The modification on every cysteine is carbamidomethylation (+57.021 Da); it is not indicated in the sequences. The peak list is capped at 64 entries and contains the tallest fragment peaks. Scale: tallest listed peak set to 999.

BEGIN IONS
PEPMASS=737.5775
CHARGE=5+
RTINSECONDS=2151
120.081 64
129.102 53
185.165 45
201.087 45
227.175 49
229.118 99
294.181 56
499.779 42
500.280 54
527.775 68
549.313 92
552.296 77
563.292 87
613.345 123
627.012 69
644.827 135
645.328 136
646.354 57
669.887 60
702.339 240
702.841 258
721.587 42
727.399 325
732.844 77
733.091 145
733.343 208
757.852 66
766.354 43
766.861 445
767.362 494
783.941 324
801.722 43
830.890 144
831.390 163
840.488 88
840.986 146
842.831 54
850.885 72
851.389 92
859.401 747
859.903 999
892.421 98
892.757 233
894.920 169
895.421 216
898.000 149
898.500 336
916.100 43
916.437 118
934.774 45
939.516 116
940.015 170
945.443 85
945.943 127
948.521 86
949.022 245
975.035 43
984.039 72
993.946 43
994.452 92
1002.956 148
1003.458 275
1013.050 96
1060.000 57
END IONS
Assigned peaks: y8(2+) at 527.775, y9(2+) +A at 563.292, y10(2+) +Y at 644.827, y11(2+) +D at 702.339, y12(2+) +E at 766.861, y13(2+) +Q at 830.890, y14(2+) +G at 859.401, y15(2+) +A at 894.920, y16(2+) +T at 945.443, y17(2+) +D at 1002.956, b2(2+) +KK at 129.102, b9(2+) at 499.779, b10(2+) +V at 549.313, b11(2+) +Q at 613.345, b12(2+) +I at 669.887, b13(2+) +D at 727.399, b14(2+) +I at 783.941, b15(2+) +L at 840.488, b16(2+) +D at 898.000, b17(2+) +T at 948.521, b18(2+) +A at 984.039, y12-18(2+) at 757.852, y14-17(2+) at 850.885, y17-18(2+) at 993.946, y17-17(2+) at 994.452, b17-18(2+) at 939.516, b17-17(2+) at 940.015, b18-18(2+) at 975.035, internal IL at 227.175, internal LD at 229.118, F immonium at 120.081, y10(2+) M+1 at 645.328, y11(2+) M+1 at 702.841, y12(2+) M+1 at 767.362, y13(2+) M+1 at 831.390, b15(2+) M+1 at 840.986, y14-17(2+) M+1 at 851.389, y14(2+) M+1 at 859.903, y15(2+) M+1 at 895.421, y16(2+) M+1 at 945.943, y17(2+) M+1 at 1003.458
Top hit: KKVVLDGEEVQIDILDTAGQEDYAAIRDNYFR (99%)
Mods: none
Elemental formula: C162H255N43O55
Calculated monoisotopic mass: 3682.8479 Da
Mass error: +0.9 ppm

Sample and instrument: Species of origin: Homo sapiens. Recorded for this sample: clinical group: histologically normal; time: fetal; material: ovary; extract: basic reversed-phase peptide fractionation; method: basic reversed-phase fractionation, LTQ Orbitrap Velos; fraction: 12. Digestion was done with trypsin. Fragment ions were generated by HCD.